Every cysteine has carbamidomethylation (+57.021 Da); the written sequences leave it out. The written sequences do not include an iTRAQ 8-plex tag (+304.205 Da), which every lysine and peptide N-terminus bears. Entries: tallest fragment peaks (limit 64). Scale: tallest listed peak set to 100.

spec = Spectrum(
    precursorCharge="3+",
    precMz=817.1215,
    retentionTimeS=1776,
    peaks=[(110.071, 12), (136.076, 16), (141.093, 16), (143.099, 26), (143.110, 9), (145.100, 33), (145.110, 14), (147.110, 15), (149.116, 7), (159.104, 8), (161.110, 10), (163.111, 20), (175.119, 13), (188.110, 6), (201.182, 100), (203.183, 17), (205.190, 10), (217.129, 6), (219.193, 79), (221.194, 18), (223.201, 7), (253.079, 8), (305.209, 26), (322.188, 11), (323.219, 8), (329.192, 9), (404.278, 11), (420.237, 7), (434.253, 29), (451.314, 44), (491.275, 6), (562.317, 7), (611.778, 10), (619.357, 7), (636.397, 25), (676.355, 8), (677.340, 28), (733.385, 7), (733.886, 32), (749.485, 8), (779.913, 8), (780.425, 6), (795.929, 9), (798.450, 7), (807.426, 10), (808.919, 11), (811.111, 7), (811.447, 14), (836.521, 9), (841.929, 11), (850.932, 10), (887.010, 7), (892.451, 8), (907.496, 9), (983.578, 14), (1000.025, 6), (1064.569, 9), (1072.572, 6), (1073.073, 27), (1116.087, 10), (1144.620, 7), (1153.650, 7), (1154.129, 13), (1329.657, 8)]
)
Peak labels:
mz,ion
451.31,y1
636.40,y3
749.49,y4
836.52,y5
983.58,y6
887.01,y10++
434.25,b1
562.32,b2
677.34,b3
619.36,b5++
733.89,b7++
807.43,b8++
850.93,b9++
907.50,b10++
1000.03,b12++
841.93,b9-H2O++
811.11,prec-H2O+++
811.45,prec-NH3+++
Peptide: EQDKQNDFSLGQK
P(correct): 99%
Mods: only the fixed ones
Elemental formula: C85[13C]21H173N28[15N]3O34
Calculated mass: 2448.3377 Da
Cleavages seen: 9 of 12
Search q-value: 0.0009
From protein: Putative transcription elongation factor SPT6-like isoform X2 (C7M84_009153, A0A3R7QA02)
Position in protein: 1341-1353
Protein's organism: Penaeus vannamei
Order taken from the database: K4-Q5, N6-D7, G11-Q12

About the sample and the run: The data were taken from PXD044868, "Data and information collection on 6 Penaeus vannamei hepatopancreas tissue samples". This sample is of Penaeus vannamei origin. The sample: material: hepatopancreas; treatment: white spot syndrome virus infection; time: 12 h post infection. Proteins were proteolysed with trypsin. Analysis was carried out on Q Exactive HF.